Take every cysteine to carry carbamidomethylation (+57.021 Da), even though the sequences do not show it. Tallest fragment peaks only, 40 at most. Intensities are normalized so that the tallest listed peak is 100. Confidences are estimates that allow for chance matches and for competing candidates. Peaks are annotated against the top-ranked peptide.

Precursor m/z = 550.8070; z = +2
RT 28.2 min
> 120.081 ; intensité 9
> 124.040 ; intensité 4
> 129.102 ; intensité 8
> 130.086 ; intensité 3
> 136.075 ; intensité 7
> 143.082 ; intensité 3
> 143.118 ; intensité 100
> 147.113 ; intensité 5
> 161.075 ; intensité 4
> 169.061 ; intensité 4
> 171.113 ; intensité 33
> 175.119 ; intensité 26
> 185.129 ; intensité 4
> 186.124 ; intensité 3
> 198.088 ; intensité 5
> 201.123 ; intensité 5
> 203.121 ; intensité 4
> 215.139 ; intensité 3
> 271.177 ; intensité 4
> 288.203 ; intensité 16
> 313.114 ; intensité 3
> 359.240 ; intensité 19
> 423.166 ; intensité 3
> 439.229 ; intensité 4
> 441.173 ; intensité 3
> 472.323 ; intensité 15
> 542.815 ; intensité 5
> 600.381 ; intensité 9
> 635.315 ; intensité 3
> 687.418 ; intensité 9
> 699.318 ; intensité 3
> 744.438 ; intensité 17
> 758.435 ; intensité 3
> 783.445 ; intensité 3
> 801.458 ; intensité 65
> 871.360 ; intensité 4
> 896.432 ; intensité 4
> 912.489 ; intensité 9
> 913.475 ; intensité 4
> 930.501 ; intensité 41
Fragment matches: 143.118 is a2, 171.113 is b2, 175.119 is y1, 185.129 is int LA, 271.177 is y2-NH3, 288.203 is y2, 359.240 is y3, 472.323 is y4, 600.381 is y5, 687.418 is y6, 744.438 is y7, 783.445 is y8-H2O, 801.458 is y8, 912.489 is y9-H2O, 913.475 is y9-NH3, 930.501 is y9
Interpretation: GLEGGSQLALR
Posterior probability: 99%
Next best: none in contention
Modified residues: none
Formula: C46H81N15O16
Mass error: +0.8 ppm
Precursor neutral mass: 1099.599 Da
Termini: one end was not made by the enzyme
Order not fixed by the main ion series: G1-L2

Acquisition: The specimen is from Homo sapiens. The sample: strain: HEK293T; material: cells; genotype: overexpression of GFP-USF2; treatment: GFP-Trap pull-down (bait GFP-USF2); extract: GFP-Trap eluate. Enzyme used for proteolysis: trypsin. The measurements used Orbitrap Exploris 240 as the mass spectrometer and HCD for fragmentation.